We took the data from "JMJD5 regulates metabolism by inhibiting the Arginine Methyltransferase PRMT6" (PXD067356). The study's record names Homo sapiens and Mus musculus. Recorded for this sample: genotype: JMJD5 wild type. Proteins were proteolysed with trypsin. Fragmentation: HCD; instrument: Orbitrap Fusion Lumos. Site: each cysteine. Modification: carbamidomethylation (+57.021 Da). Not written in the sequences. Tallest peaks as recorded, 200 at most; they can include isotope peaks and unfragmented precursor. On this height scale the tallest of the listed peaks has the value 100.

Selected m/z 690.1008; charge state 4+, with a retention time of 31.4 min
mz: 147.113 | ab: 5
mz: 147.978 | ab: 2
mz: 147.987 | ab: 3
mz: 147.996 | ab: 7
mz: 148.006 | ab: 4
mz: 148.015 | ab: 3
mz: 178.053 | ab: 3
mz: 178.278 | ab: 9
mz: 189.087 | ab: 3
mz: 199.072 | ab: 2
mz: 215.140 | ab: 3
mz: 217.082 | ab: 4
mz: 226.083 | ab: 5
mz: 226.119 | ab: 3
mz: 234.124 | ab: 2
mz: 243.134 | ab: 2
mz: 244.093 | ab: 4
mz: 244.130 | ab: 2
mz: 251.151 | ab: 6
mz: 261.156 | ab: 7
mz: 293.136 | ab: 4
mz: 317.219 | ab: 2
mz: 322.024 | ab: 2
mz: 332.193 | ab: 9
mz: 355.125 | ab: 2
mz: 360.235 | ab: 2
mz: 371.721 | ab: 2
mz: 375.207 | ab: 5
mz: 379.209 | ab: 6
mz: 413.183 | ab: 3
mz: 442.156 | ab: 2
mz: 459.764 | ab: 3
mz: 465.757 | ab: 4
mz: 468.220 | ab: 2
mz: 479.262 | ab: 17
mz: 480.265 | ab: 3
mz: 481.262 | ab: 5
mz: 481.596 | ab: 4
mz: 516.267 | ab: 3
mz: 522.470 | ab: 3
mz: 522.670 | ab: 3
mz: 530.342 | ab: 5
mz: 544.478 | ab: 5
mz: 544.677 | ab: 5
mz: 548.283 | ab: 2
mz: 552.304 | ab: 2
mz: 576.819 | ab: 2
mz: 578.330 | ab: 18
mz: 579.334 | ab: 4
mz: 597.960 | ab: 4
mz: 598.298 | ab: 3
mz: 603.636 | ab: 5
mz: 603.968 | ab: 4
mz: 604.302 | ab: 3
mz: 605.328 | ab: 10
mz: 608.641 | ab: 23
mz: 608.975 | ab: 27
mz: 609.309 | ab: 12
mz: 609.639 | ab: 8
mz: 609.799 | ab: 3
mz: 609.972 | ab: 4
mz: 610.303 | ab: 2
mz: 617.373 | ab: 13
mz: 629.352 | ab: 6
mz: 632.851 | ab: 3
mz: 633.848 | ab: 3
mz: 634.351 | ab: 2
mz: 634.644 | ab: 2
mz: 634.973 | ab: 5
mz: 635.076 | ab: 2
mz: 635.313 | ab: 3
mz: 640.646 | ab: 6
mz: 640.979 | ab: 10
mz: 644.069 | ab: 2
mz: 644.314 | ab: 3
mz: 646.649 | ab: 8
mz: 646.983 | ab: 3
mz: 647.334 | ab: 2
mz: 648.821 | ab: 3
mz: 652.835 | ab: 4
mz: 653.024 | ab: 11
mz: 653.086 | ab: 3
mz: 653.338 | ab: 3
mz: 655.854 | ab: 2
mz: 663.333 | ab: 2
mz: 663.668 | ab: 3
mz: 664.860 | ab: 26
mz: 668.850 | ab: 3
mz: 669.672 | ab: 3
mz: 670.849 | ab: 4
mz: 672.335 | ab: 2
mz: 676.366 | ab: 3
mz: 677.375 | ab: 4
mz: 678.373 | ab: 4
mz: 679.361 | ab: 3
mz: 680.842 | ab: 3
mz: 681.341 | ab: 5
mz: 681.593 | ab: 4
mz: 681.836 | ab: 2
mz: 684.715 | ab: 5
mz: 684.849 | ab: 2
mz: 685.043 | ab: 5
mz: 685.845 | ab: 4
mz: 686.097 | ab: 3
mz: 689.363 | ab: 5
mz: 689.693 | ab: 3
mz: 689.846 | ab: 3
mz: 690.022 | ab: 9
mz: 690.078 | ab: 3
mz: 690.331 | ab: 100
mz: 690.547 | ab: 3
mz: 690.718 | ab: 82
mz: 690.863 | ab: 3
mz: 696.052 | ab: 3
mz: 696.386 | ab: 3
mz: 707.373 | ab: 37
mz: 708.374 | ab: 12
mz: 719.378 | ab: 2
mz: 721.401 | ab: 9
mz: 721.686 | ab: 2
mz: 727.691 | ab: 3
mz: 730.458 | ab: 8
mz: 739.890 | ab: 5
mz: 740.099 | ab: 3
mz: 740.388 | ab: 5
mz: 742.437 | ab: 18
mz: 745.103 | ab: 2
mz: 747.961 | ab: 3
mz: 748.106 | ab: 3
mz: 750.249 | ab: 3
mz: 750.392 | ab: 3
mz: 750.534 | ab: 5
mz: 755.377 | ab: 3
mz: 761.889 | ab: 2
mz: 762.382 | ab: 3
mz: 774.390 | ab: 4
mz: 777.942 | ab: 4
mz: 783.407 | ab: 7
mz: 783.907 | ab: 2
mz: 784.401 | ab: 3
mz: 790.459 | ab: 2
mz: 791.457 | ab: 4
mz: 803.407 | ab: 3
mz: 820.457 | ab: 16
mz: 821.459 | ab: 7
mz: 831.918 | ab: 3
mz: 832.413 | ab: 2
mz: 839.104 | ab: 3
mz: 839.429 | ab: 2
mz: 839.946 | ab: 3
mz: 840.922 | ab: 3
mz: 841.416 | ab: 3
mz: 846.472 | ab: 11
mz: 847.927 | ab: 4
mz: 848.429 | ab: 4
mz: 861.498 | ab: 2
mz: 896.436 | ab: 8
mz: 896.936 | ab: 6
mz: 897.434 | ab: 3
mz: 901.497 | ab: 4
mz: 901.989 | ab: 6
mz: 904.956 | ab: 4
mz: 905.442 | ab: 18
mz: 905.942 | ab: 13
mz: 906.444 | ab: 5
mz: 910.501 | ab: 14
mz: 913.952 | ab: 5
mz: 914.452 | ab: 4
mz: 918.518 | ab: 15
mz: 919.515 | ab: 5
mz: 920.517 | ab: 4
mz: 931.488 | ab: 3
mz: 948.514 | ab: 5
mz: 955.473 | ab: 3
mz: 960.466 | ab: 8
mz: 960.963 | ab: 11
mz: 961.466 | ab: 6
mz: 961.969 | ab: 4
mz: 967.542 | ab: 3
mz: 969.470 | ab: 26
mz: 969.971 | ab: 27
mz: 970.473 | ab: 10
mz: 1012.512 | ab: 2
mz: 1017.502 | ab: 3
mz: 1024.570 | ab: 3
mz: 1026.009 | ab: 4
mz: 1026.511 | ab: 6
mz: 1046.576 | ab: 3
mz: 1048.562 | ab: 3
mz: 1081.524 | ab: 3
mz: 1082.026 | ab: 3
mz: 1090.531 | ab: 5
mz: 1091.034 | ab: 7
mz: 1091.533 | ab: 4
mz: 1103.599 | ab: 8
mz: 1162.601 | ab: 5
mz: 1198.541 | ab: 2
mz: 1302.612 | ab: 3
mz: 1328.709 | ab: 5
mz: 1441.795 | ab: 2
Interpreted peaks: 147.113 y1 | 226.083 b2-H2O | 244.093 b2 | 244.130 y2-NH3 | 261.156 y2 | 332.193 y3 | 355.125 b3-H2O | 442.156 b4-H2O | 465.757 y8-H2O++ | 479.262 y4 | 480.265 y4 M+1 | 578.330 y5 | 579.334 y5 M+1 | 609.799 y11-NH3++ | 610.303 y11-NH3++ M+1 | 646.649 b17+++ | 646.983 b17+++ M+1 | 685.845 precursor-NH3++++ | 686.097 precursor-NH3++++ M+1 | 696.052 y18+++ | 696.386 y18+++ M+1 | 707.373 y6 | 708.374 y6 M+1 | 761.889 b13++ | 803.407 b14-H2O++ | 820.457 y7 | 821.459 y7 M+1 | 831.918 b15-H2O++ | 832.413 b15-H2O++ M+1 | 840.922 b15++ | 841.416 b15++ M+1 | 896.436 b16-H2O++ | 896.936 b16-H2O++ M+1 | 897.434 b16-H2O++ M+2 | 905.442 b16++ | 905.942 b16++ M+1 | 906.444 b16++ M+2 | 931.488 y8-NH3 | 948.514 y8 | 960.466 b17-H2O++ | 960.963 b17-NH3++ | 961.466 b17-NH3++ M+1 | 961.969 b17-NH3++ M+2 | 969.470 b17++ | 969.971 b17++ M+1 | 970.473 b17++ M+2 | 1017.502 b18-NH3++ | 1026.009 b18++ | 1026.511 b18++ M+1 | 1081.524 b19-H2O++ | 1082.026 b19-H2O++ M+1 | 1090.531 b19++ | 1091.034 b19++ M+1 | 1091.533 b19++ M+2 | 1198.541 b10
Ranking:
1. ENESPDVRRDKPVTGEQIEVFANK, probability 0.90
Mods: none | Formula: C117H189N35O42 | Calculated mass: 2756.3729 Da | Error: +0.4 ppm | Intensity explained: 31% | Cleavages seen: 13 of 23 | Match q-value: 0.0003 | Protein match: THO complex subunit 1 (THOC1, Q96FV9) | Position in protein: 557-580 | Taxon: Homo sapiens | Precursor neutral mass: 2756.374 Da